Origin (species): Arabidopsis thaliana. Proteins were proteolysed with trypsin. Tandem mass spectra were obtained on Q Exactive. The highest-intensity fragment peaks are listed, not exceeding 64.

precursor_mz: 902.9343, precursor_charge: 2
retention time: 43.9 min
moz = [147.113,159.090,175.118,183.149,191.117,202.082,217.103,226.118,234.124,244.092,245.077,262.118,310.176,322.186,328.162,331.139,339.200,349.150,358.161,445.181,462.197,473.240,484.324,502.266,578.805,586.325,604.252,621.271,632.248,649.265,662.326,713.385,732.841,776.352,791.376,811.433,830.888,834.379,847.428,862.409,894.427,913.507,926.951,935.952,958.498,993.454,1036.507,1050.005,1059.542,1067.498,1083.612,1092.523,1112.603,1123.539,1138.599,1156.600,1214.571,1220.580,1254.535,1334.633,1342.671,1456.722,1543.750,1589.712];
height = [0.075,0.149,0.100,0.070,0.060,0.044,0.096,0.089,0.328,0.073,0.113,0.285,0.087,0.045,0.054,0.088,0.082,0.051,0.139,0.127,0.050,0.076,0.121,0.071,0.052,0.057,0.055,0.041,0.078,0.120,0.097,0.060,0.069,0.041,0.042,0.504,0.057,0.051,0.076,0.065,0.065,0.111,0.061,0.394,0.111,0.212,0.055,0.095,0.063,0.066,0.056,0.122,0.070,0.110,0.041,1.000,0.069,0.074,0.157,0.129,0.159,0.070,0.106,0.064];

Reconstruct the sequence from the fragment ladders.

Precursor m/z = 902.9343, charge = 2+, neutral mass = 1803.854 Da.

y series (read from the C-terminus; start 19.018, water plus a proton):
y1 147.113: +128.095 = K
y2 310.176: +163.063 = Y
y3 473.240: +163.064 = Y
y4 586.325: +113.085 = L/I
y6 811.433: +225.108 = a mass that would fit P + Q
y7 958.498: +147.065 = F
y8 1059.542: +101.044 = T
y9 1156.600: +97.058 = P
y10 1342.671: +186.071 = W
y11 1456.722: +114.051 = N
y12 1543.750: +87.028 = S
End of the y ladder to MH+: 261.11 = a mass that would fit F + N

b ions, from the N-terminus, starting at a proton (1.007):
b2 262.118: +261.111 = a mass that would fit F + N
b3 349.150: +87.032 = S
b5 649.265: +300.115 = a mass that would fit H + Y, or N + W

These singly charged ions give only part of the sequence: [gap 261.111]SNWPTF[gap 225.108]LYYK. Any L could be I.

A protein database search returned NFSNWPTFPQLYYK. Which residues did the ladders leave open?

261.111 Da is NF, whose residues add up to 261.111.
225.108 Da is PQ, whose residues add up to 225.111.
The whole peptide comes to 1803.862 Da, against 1803.854 measured.

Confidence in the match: secure
Peak labels:
1156.600: y9+
811.433: y6+
234.124: a2+
262.118: b2+
1342.671: y10+
159.090: immonium W
445.181: b4-H2O+
649.265: b5+
958.498: y7+
1543.750: y12+
226.118: internal PQ
331.139: b3-H2O+
310.176: y2+
339.200: internal PQL
632.248: b5-NH3+
473.240: y3+
147.113: y1+
502.266: internal PQLY
1456.722: y11+
894.427: parent-NH3++
1059.542: y8+
586.325: y4+
578.805: y9++
349.150: b3+
202.082: internal SN
1138.599: y9-H2O+